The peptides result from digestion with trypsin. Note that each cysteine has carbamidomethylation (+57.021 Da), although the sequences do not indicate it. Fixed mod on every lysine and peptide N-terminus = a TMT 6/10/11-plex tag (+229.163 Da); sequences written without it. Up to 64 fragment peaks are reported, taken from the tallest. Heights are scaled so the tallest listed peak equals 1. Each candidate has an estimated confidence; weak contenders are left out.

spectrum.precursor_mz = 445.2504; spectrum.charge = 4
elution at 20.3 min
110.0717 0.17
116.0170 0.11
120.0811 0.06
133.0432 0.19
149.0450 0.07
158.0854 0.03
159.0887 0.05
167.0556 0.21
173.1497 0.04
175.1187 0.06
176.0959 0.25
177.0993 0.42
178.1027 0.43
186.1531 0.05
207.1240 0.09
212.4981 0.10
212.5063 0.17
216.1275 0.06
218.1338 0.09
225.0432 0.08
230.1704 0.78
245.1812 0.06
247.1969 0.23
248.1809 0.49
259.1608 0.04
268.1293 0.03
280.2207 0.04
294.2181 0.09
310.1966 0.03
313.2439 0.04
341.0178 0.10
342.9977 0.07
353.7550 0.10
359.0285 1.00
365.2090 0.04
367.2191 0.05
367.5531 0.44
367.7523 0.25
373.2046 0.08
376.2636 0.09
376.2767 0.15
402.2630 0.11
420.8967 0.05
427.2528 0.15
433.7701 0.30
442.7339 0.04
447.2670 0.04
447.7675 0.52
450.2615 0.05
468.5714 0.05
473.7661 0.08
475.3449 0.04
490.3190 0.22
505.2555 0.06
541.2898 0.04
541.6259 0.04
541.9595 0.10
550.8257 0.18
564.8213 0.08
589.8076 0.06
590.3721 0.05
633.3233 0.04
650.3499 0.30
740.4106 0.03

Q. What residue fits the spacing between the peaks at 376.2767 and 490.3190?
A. It works out to 114.0423, which fits asparagine (N) (residue mass 114.0429).

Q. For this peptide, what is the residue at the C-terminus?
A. That is lysine (K).

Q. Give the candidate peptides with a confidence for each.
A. KFCPHCNK
Assignment confidence: almost certain

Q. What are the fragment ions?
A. {"imm. H": 110.07, "imm. F": 120.08, "imm. C(cam)": 133.04, "whole tag": 230.17, "b1^2": 294.22, "b2^2": 367.75, "y1": 376.28, "y5^2": 442.73, "b3^2": 447.77, "y2": 490.32, "b5^2": 564.82, "y3-NH3": 633.32, "y3": 650.35}

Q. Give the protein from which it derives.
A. Large ribosomal subunit protein bL33 (rpmG, Q31P67), residues 49 to 56.

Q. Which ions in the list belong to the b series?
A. b1, b2, b3 and b5.

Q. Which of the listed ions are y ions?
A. y1, y2, y3 and y5.

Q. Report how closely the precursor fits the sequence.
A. The error is -0.6 ppm relative to the theoretical m/z of 445.2507.